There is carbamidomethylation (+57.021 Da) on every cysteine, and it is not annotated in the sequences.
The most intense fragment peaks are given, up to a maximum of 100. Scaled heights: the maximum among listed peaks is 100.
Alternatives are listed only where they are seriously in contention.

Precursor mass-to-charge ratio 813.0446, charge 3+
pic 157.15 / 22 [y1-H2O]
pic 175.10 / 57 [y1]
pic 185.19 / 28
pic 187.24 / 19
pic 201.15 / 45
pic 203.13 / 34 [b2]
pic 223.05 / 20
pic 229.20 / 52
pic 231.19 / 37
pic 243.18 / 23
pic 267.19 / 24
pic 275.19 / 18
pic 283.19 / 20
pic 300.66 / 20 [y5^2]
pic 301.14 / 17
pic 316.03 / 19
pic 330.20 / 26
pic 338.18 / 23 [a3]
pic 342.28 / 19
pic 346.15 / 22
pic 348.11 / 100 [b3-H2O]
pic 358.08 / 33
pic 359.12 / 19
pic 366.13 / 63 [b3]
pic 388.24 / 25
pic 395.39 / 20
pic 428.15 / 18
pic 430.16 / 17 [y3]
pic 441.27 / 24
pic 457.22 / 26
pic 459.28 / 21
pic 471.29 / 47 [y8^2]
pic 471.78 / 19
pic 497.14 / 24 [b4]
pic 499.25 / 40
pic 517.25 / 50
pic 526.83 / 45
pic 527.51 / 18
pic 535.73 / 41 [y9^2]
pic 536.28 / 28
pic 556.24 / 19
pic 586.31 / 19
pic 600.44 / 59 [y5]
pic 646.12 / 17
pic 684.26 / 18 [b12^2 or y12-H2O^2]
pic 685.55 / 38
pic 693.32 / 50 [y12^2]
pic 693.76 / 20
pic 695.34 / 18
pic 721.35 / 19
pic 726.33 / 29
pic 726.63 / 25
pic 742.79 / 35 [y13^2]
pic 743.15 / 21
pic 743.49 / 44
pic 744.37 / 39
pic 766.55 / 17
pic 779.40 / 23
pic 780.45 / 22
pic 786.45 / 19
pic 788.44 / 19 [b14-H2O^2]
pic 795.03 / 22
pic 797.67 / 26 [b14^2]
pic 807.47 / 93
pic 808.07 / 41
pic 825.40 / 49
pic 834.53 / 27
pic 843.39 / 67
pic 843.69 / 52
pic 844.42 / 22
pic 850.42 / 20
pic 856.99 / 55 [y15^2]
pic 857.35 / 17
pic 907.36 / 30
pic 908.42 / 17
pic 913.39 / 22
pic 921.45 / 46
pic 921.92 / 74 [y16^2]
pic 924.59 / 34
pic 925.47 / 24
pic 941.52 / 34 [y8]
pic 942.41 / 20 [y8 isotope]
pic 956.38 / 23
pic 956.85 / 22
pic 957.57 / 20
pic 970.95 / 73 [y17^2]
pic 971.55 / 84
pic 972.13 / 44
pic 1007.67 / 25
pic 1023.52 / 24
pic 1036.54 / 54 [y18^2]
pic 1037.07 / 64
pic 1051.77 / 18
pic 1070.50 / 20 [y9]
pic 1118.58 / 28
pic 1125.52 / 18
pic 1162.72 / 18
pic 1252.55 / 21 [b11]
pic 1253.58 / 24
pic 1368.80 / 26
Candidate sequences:
1. DSYMVEVEVAEDEPEDVAVRR (prob. 0.99)
Modifications: none
Theoretical neutral mass: 2436.1115 Da
Error: +0.2 ppm
Bond coverage: 14 of 20
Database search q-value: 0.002
Source protein: Uncharacterized protein (CHLRE_01g017300v5, A8HPN4)
Position in protein: 35-55
Species: Chlamydomonas reinhardtii

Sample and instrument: Biological source: Chlamydomonas reinhardtii. Experimental condition: material: cells; genotype: expressing Venus-3xFLAG-tagged chloroplast protein; treatment: anti-FLAG affinity purification; medium: TP medium, air bubbling, 150 umol photons m-2 s-1 light; extract: FLAG pull-down eluate, in-gel tryptic digest. Protease: trypsin. Spectra were acquired on Orbitrap Fusion Lumos. Fragments were measured at unit resolution, so match them within 0.5 m/z.